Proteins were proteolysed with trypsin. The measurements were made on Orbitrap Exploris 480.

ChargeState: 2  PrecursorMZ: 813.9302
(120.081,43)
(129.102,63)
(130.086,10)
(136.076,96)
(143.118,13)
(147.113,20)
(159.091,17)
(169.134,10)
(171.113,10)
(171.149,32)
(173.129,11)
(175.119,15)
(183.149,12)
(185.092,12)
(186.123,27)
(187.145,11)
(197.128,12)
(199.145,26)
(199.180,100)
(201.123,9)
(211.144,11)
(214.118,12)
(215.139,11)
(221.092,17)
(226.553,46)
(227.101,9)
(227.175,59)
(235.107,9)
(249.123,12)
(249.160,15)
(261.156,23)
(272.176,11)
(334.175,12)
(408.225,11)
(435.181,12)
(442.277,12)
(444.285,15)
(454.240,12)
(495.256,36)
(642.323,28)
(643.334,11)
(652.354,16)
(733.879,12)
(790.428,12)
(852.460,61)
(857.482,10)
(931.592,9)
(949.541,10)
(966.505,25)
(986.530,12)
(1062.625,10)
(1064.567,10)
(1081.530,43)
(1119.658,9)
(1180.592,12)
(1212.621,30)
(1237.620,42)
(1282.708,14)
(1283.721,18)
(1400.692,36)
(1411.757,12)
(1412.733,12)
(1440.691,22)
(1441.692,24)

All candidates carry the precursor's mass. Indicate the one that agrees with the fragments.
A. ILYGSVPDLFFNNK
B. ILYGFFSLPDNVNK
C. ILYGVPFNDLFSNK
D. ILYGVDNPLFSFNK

D, i.e. ILYGVDNPLFSFNK.

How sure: 99%
Peak assignments:
120.08: immonium F
129.10: y(1)-18
130.09: y(1)-17
136.08: immonium Y
147.11: y(1)
183.15: internal PL-28
199.18: a(2)
211.14: internal PL
221.09: internal YG
227.18: b(2)
235.11: internal FS
261.16: y(2)
334.18: internal LYG
408.23: y(3)
495.26: y(4)
642.32: y(5)
852.46: y(7)
966.51: y(8)
1081.53: y(9)
1180.59: y(10)
1237.62: y(11)
1400.69: y(12)